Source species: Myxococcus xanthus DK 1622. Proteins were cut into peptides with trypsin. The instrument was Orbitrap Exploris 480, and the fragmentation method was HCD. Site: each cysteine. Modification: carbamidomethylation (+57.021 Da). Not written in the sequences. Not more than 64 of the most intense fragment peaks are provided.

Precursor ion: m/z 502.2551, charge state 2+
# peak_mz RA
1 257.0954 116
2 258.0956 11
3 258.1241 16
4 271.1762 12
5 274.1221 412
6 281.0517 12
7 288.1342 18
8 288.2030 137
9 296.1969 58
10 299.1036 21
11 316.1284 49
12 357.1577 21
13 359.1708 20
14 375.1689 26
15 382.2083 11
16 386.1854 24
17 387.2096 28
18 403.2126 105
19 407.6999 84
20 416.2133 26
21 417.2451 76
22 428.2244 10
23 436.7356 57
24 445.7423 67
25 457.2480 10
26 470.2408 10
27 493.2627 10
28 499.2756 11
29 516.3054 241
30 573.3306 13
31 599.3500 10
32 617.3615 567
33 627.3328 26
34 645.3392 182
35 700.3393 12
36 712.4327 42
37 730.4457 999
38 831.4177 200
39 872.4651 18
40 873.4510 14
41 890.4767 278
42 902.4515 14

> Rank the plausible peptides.
TAWELPMR, probability 99%

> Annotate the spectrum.
403.2126 (y3 +PMR), 645.3392 (y5 +EL), 831.4177 (y6 +W), 416.2133 (y6^2), 902.4515 (y7 +A), 359.1708 (b3 +TAW), 386.1854 (y3-NH3), 627.3328 (y5-H2O), 407.6999 (y6-NH3^2)
Probably mixed in: LCLTVELR, charge 2, m/z 502.28; its peaks: 274.1221 (b2), 288.2030 (y2), 417.2451 (y3), 617.3615 (y5), 730.4457 (y6), 890.4767 (y7)